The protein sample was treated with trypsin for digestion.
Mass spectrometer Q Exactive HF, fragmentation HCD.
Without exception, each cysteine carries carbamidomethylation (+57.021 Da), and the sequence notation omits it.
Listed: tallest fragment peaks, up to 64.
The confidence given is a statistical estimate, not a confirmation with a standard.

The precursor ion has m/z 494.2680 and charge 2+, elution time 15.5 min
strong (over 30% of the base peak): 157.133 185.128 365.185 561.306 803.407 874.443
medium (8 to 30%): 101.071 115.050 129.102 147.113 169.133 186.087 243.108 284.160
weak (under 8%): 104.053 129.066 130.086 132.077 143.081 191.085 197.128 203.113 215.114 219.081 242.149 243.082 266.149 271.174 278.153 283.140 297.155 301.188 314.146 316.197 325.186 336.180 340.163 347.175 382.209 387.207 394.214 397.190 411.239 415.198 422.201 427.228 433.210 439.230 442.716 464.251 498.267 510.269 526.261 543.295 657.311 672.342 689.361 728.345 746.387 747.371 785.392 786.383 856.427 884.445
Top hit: LAGGQPVSMK
Match probability: 99%
Mods: none | Elemental formula: C42H74N12O13S | Calculated monoisotopic mass: 986.5219 Da | Precursor error: -0.5 ppm | Share of listed intensity explained: 91% | Cleavages seen: 9 of 9 | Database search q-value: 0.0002 | Measured neutral mass: 986.521 Da | Order not fixed by the main ion series: none
Explained peaks: [(147.11, "y1+"), (278.15, "y2+"), (365.19, "y3+"), (464.25, "y4+"), (561.31, "y5+"), (689.36, "y6+"), (746.39, "y7+"), (803.41, "y8+"), (874.44, "y9+"), (185.13, "b2+"), (242.15, "b3+"), (427.23, "b5+"), (129.10, "y1-H2O+"), (130.09, "y1-NH3+"), (347.18, "y3-H2O+"), (543.30, "y5-H2O+"), (672.34, "y6-NH3+"), (336.18, "y6-H2O++"), (785.39, "y8-H2O+"), (786.38, "y8-NH3+"), (856.43, "y9-H2O+"), (157.13, "a2+"), (115.05, "internal-GG"), (129.07, "internal-AG"), (169.13, "internal-PV-CO"), (186.09, "internal-GQ"), (191.09, "internal-SM-CO"), (197.13, "internal-PV"), (219.08, "internal-SM"), (243.11, "internal-GGQ"), (266.15, "internal-PVS-H2O"), (283.14, "internal-GQP"), (284.16, "internal-PVS"), (314.15, "internal-AGGQ"), (325.19, "internal-QPV"), (340.16, "internal-GGQP"), (382.21, "internal-GQPV"), (415.20, "internal-PVSM"), (101.07, "Imm-Q"), (104.05, "Imm-M")]